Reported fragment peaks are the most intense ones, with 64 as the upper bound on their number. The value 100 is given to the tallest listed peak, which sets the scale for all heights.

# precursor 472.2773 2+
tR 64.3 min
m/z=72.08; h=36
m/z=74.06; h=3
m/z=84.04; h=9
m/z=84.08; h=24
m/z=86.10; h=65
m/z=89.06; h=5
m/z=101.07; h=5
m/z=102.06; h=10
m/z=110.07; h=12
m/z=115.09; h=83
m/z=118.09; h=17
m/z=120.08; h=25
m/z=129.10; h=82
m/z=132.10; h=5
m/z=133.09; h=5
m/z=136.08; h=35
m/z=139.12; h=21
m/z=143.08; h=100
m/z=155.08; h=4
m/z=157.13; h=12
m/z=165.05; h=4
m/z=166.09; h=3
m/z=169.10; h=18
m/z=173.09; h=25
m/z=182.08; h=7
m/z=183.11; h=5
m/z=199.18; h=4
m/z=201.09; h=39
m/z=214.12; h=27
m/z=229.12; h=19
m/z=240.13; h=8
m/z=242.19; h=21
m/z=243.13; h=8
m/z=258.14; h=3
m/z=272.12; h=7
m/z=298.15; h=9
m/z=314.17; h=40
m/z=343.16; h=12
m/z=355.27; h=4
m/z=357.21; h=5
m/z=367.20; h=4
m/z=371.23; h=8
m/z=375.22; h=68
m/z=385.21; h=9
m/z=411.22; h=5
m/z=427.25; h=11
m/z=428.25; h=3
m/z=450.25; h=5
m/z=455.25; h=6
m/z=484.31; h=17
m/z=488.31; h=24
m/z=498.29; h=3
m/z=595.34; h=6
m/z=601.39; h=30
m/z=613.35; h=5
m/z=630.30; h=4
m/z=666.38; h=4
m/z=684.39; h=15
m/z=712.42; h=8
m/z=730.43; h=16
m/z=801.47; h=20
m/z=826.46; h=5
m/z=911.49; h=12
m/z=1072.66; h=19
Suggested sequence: AAAELIKEV
How sure: confident, 99%
Modifications: none | Molecular formula: C42H74N10O14 | Theoretical neutral mass: 942.5386 Da | Precursor error: +1.5 ppm | Share of listed intensity explained: 69% | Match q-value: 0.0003 | Protein match: Beta-2-syntrophin (SNTB2, Q13425) | Position in protein: 438-446
Fragment annotation:
m/z 143.08: b2
m/z 115.09: a2
m/z 375.22: y3
m/z 86.10: immonium L/I
m/z 314.17: int AEL
m/z 201.09: int AE
m/z 72.08: immonium V
m/z 601.39: y5
m/z 214.12: b3
m/z 173.09: int AE-CO
m/z 84.08: immonium K-NH3
m/z 488.31: y4
m/z 242.19: int IK
m/z 801.47: y7
m/z 229.12: y2-H2O
m/z 118.09: y1
m/z 484.31: int ELIK
m/z 730.43: y6
m/z 343.16: b4
m/z 427.25: int AELI
m/z 102.06: immonium E
m/z 84.04: immonium E-H2O
m/z 385.21: int AAEL
m/z 240.13: int KE-H2O
m/z 712.42: y6-H2O
m/z 243.13: int EL
m/z 371.23: int IKE
m/z 272.12: int AAE
m/z 826.46: b8
m/z 357.21: y3-H2O
m/z 355.27: int LIK
m/z 258.14: int KE
m/z 428.25: y8-NH3²⁺

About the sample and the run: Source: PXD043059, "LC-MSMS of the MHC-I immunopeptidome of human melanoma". Organism of origin: Homo sapiens. No protease step here; the peptides were measured undigested. Source instrument: orbitrap.